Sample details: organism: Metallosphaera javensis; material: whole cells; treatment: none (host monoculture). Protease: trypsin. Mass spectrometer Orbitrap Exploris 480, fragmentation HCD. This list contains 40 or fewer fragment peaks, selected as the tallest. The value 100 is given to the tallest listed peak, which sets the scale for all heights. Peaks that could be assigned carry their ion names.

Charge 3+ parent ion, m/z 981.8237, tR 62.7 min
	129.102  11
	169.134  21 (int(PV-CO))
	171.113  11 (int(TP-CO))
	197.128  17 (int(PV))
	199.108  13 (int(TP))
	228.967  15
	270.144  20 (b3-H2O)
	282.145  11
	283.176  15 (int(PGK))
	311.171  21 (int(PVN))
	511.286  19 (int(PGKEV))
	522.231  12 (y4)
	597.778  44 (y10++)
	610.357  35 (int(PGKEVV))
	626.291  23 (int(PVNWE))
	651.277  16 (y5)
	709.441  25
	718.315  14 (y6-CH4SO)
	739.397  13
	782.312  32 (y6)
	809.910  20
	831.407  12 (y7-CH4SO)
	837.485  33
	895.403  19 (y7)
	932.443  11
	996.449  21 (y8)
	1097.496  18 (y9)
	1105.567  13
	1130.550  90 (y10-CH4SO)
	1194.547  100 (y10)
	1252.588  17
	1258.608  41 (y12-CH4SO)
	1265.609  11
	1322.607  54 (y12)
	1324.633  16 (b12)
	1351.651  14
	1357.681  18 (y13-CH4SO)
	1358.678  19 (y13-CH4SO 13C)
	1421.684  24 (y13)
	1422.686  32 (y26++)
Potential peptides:
#1 VSTPVNWEPGKEVVVGAPTTLMEAEM[+15.9949]R (good)
Modified residues: oxidation on M26
Elemental formula: C128H207N33O42S2
Monoisotopic mass: 2942.4518 Da
Precursor error: -0.9 ppm
Share of listed intensity explained: 80%
Backbone bonds with an ion: 11 of 26
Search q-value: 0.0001